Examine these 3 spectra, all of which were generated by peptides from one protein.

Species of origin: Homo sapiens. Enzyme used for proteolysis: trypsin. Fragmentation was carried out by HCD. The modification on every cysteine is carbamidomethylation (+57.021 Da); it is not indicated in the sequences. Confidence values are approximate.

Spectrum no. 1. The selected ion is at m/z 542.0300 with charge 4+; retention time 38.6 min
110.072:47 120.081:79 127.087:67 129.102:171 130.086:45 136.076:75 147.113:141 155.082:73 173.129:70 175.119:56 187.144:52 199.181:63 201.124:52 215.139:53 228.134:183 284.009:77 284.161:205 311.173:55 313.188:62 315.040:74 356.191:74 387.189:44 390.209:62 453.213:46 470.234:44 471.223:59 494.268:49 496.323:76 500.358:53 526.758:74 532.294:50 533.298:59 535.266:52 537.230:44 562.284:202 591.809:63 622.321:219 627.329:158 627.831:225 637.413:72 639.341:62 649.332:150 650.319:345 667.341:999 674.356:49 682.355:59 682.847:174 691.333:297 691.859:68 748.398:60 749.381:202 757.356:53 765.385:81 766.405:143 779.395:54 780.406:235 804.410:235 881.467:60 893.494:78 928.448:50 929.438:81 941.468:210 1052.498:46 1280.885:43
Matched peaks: 667.341 (b6-H2O), 691.333 (y6), 804.410 (y7), 627.831 (y11++ isotope), 941.468 (y8), 562.284 (y5), 228.134 (int NL), 682.847 (y12-NH3++), 129.102 (y1-H2O), 627.329 (y11++), 766.405 (b7-H2O), 147.113 (y1), 526.758 (y9-NH3++), 356.191 (b3), 591.809 (y10++), 313.188 (int QAI), 881.467 (b16++), 682.355 (y12-H2O++), 471.223 (b4), 215.139 (int TI), 187.144 (int TI-CO), 535.266 (y9++), 494.268 (y13+++), 110.072 (immonium H), 453.213 (b4-H2O), 1052.498 (y9-NH3), 130.086 (y1-NH3), 387.189 (y3-NH3)
Top hit: QNLDTIVQAIQHIEGTQEK
ID confidence: 0.90

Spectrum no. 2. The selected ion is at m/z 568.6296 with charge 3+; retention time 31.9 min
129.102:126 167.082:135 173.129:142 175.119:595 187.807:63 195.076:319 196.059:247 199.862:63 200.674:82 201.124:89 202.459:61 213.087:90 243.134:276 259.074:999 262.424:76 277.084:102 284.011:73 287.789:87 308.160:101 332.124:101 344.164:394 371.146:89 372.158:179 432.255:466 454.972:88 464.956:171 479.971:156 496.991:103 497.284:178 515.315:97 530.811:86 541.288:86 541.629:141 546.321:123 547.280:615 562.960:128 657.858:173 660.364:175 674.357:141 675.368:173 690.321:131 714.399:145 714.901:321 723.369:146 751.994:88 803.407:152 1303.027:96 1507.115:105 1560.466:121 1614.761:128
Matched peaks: 259.074 (b2-H2O), 547.280 (y4), 175.119 (y1), 432.255 (y3), 372.158 (b3-H2O), 660.364 (y5), 657.858 (y10++), 714.399 (y11++), 277.084 (b2), 213.087 (b2-CH4SO)
Top hit: EM(+15.99)IELRQQLDKER
ID confidence: 0.99

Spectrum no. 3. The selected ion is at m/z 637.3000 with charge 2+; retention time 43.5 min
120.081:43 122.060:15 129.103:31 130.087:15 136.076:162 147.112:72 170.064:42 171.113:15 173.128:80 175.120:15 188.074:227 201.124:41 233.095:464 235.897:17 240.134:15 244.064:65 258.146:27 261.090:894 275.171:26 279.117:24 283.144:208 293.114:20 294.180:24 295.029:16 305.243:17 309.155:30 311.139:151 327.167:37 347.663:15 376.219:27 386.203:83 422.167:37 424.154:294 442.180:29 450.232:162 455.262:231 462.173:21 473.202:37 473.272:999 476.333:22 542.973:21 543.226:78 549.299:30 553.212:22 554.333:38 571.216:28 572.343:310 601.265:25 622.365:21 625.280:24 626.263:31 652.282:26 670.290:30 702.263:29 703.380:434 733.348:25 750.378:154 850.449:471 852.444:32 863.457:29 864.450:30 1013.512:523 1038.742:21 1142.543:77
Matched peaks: 473.272 (y4), 261.090 (b2), 1013.512 (y8), 850.449 (y7), 233.095 (a2), 703.380 (y6), 572.343 (y5), 424.154 (b3), 455.262 (y4-H2O), 283.144 (int YF-CO), 136.076 (immonium Y), 311.139 (int YF), 147.112 (y1), 120.081 (immonium F), 554.333 (y5-H2O), 327.167 (int PTQ), 129.103 (y1-H2O), 309.155 (int PTQ-H2O), 702.263 (b5), 442.180 (int YFM), 376.219 (y3), 258.146 (y2-NH3), 275.171 (y2), 279.117 (int FM), 553.212 (b4-H2O), 293.114 (int EY), 130.087 (y1-NH3)
Top hit: MEYFMVPTQK
ID confidence: 0.99

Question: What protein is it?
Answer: Transcription factor AP-4 (TFAP4, Q01664).

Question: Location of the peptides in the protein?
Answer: MEYFMVPTQK (1-10), EMIELRQQLDKER (154-166), QNLDTIVQAIQHIEGTQEK (267-285).

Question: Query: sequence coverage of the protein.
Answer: 42 out of 338 residues (12%).